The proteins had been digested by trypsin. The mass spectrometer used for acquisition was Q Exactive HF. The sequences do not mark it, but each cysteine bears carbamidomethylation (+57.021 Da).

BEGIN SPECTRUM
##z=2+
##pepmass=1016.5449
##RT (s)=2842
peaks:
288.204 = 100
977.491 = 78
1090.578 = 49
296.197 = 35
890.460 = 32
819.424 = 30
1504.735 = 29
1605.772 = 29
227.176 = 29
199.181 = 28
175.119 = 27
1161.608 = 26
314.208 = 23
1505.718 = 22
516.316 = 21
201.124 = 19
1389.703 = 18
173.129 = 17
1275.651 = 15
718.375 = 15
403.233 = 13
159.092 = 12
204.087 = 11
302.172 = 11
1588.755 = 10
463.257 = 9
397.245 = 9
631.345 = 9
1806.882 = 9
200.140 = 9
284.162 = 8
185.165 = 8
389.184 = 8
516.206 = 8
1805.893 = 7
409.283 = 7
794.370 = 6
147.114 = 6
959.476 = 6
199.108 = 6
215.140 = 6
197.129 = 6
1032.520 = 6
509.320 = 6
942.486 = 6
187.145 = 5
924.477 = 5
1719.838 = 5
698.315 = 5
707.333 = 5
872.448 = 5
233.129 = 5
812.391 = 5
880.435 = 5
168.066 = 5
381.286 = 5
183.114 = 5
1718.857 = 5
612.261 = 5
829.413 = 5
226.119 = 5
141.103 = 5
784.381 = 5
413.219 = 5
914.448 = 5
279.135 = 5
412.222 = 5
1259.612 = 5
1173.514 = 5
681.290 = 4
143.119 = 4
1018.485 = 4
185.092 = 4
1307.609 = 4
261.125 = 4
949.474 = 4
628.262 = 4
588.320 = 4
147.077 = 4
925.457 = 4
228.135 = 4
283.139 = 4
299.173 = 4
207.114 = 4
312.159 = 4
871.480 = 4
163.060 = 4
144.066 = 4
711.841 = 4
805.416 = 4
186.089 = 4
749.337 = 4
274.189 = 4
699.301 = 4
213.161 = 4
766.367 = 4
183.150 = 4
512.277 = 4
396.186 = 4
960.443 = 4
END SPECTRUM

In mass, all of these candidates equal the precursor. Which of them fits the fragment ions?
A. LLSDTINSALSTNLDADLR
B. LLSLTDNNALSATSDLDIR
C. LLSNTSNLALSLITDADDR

B, sequence LLSLTDNNALSATSDLDIR.

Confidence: secure, 99%
Identified fragments:
int LS-CO 173.129
y1 175.119
int LS-H2O 183.114
int NA 186.089
int LT-CO 187.145
int LT-H2O 197.129
a2 199.181
int LS 201.124
int LT 215.140
b2 227.176
int SLT-H2O 284.162
y2 288.204
b3-H2O 296.197
int NAL 299.173
int SLT 302.172
b3 314.208
y3 403.233
b4-H2O 409.283
y4 516.316
y5 631.345
y6 718.375
y7 819.424
y8-H2O 872.448
y8 890.460
b9-H2O 924.477
b9-NH3 925.457
b9 942.486
y9-H2O 959.476
y9 977.491
y10 1090.578
y11 1161.608
y12 1275.651
y13 1389.703
y14 1504.735
y15-NH3 1588.755
y15 1605.772
y16 1718.857
y17 1805.893
y17 M+1 1806.882